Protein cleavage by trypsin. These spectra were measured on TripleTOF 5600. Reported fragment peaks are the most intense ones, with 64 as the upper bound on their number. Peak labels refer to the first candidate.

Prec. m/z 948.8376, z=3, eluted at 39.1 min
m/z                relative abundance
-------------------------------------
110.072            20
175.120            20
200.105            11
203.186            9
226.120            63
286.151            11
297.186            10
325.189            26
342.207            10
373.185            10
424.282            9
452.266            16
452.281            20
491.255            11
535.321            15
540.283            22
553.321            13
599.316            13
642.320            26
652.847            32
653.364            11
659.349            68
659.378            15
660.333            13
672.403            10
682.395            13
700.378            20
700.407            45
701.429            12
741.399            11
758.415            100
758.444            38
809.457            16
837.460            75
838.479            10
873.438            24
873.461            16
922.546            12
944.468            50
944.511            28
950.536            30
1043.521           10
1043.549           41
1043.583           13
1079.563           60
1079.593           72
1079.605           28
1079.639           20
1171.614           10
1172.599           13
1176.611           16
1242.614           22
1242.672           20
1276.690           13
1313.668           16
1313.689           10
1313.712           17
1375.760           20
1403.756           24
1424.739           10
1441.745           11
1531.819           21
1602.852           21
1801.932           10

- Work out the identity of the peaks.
  175.120 (y1 +R), 491.255 (y4 +TSQ), 659.349 (y6 +PA), 758.415 (y7 +V), 873.438 (y8 +D), 944.468 (y9 +A), 1043.549 (y10 +V), 1171.614 (y11 +Q), 1313.689 (y13 +AA), 1441.745 (y14 +Q), 452.281 (b1 +[iTRAQ8plex]-F), 553.321 (b2 +T), 700.407 (b3 +F), 837.460 (b4 +H), 950.536 (b5 +L), 1079.593 (b6 +E), 652.847 (b8^2 +PQ), 1403.756 (b9 +V), 1531.819 (b10 +Q), 1602.852 (b11 +A), 1801.932 (b13 +AQ), 286.151 (y2-NH3), 373.185 (y3-NH3), 642.320 (y6-NH3), 741.399 (y7-NH3), 1424.739 (y14-NH3), 535.321 (b2-H2O), 682.395 (b3-H2O), 424.282 (a1), 672.403 (a3), 809.457 (a4), 922.546 (a5), 1375.760 (a9), 226.120 (int. PQ), 325.189 (int. PQV), 110.072 (H immonium)

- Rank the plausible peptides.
  [iTRAQ8plex]-FTFHLEPQVQAAQVADVPATSQR
Confidence: 99%

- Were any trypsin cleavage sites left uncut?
  None.

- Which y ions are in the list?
  y1, y4, y6, y7, y8, y9, y10, y11, y13 and y14.

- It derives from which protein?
  Coiled-coil domain-containing protein 22 (Ccdc22, Q9JIG7), residues 299 to 321.